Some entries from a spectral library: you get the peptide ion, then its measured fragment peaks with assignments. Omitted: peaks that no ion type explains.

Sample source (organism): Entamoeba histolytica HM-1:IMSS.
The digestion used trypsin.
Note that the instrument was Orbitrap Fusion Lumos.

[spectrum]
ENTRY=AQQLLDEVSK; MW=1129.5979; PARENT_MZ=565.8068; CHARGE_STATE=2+
#Product m/z;RA;ion
129.102;36;y1-H2O
130.086;14;y1-NH3
147.113;31;y1
172.108;9;a2
183.076;70;b2-NH3
200.103;100;b2
201.123;9;internal LD-CO
214.155;10;internal QL-CO
216.133;7;y2-H2O
229.118;14;internal LD
234.145;42;y2
242.150;12;internal QL
245.077;19;internal DE
311.135;13;b3-NH3
328.162;30;b3
333.213;21;y3
342.202;6;internal LLD
344.145;9;internal DEV
358.161;20;internal LDE
444.247;8;y4-H2O
457.258;17;y8-H2O++
462.256;29;y4
471.246;9;internal LLDE
521.282;20;y9-H2O++
577.282;58;y5
690.366;72;y6
803.450;64;y7
913.498;21;y8-H2O
914.483;57;y8-NH3
931.508;61;y8
1042.540;19;y9-NH3
Confidence: 99%

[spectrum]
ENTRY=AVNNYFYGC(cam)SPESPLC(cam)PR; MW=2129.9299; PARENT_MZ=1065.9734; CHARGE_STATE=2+
#Product m/z;RA;ion
171.113;8;b2
175.119;5;y1
201.099;6;internal NN-CO
229.093;27;internal NN
250.119;4;internal NY-CO
272.172;30;y2
278.113;6;internal NY
283.144;4;internal YF-CO
285.156;9;b3
311.139;5;internal YF
371.204;3;a4
382.173;10;b4-NH3
392.157;24;internal NNY
399.199;15;b4
425.181;5;internal NYF
432.202;12;y3
474.200;4;internal YFY
534.268;8;a5
539.224;7;internal NNYF
545.236;13;b5-NH3
562.262;23;b5
625.314;3;y5-NH3
642.339;41;y5
692.303;8;b6-NH3
709.327;5;b6
729.371;30;y6
855.366;4;b7-NH3
858.412;4;y7
872.393;3;b7
955.466;61;y8
1042.498;36;y9
1202.529;24;y10
1259.551;100;y11
1422.614;88;y12
1569.683;66;y13
1732.743;12;y14
1733.747;13;y14 isotope
1846.782;3;y15
1847.780;5;y15 isotope
Confidence: 99%